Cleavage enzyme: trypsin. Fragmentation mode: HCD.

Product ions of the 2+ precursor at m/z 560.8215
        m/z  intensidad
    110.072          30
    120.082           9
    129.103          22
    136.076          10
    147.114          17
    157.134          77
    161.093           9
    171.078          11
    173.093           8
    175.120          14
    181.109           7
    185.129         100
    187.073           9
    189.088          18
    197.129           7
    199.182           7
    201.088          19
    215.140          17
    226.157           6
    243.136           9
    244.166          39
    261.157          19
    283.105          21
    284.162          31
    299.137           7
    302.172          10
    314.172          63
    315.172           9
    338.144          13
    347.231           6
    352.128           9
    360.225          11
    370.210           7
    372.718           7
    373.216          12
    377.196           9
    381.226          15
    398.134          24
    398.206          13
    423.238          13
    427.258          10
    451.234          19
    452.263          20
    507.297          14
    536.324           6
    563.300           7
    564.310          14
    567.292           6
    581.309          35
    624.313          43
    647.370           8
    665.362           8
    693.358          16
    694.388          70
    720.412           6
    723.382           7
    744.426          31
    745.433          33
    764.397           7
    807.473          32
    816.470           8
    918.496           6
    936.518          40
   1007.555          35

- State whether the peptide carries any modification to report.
  Nope.

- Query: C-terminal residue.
  K (lysine).

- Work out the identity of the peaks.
  y1 147.114 | y2 244.166 | y3 381.226 | y4 452.263 | y5 581.309 | y6 694.388 | y7 807.473 | y8 936.518 | y9 1007.555 | b2 185.129 | b3 314.172 | b4 427.258 | y1-H2O 129.103 | y2-H2O 226.157 | y5-H2O 563.300 | a2 157.134 | int AE-CO 173.093 | int AE 201.088 | int EI-CO 215.140 | int EI 243.136 | int EAH 338.144 | int LEAH 451.234 | imm(H) 110.072

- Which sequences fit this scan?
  {"IAEILEAHPK": "confident, 99%"}